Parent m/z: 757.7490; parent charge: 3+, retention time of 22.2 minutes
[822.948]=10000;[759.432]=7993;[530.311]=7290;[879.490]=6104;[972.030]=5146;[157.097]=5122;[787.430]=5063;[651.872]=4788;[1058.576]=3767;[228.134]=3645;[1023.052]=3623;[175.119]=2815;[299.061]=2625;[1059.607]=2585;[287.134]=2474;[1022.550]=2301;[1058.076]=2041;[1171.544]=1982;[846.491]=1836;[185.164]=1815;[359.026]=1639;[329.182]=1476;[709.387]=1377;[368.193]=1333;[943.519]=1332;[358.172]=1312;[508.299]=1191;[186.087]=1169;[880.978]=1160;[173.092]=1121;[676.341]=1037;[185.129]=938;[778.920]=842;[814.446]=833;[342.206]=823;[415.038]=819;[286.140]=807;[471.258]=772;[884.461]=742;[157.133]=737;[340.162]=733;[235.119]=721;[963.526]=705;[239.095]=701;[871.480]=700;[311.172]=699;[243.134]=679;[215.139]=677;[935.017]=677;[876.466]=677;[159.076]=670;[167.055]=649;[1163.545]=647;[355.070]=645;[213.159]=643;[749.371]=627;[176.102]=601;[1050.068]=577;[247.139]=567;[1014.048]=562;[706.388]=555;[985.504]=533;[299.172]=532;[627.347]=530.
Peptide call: [Carbamyl]-IATGQIAGVDKDGRPLQPHVR 99%
Modified residues: carbamylation on the N-terminus
Precursor error: +0.4 ppm
Backbone bonds with an ion: 13 of 20
Assignments: 157.097 -> b1, 157.133 -> int IA-CO, 159.076 -> int TG, 173.092 -> int AT, 175.119 -> y1, 185.129 -> int IA, 186.087 -> int GQ, 228.134 -> b2, 235.119 -> int PH, 287.134 -> int TGQ, 299.172 -> int GQI, 311.172 -> b3-H2O, 329.182 -> b3, 358.172 -> int ATGQ, 368.193 -> b4-H2O, 508.299 -> y4, 530.311 -> y9(2+), 627.347 -> b6, 651.872 -> y11(2+), 709.387 -> y12(2+), 778.920 -> y14-NH3(2+), 787.430 -> y14(2+), 822.948 -> y15(2+), 846.491 -> y7, 879.490 -> y16(2+), 943.519 -> y17(2+), 963.526 -> y18-NH3(2+), 972.030 -> y18(2+), 1014.048 -> y19-NH3(2+), 1022.550 -> y19(2+), 1023.052 -> y19(2+) isotope, 1058.076 -> y20(2+), 1058.576 -> y20(2+) isotope, 1059.607 -> y9

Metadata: The sample was taken from Homo sapiens. Sample conditions: material: lung tissue; clinical group: lung squamous cell carcinoma tumor; method: label-free LC-MS/MS, Q Exactive, basic reversed-phase fractionation; fraction: bRPLC fraction 07. The proteins had been digested by trypsin. Dissociation method: HCD.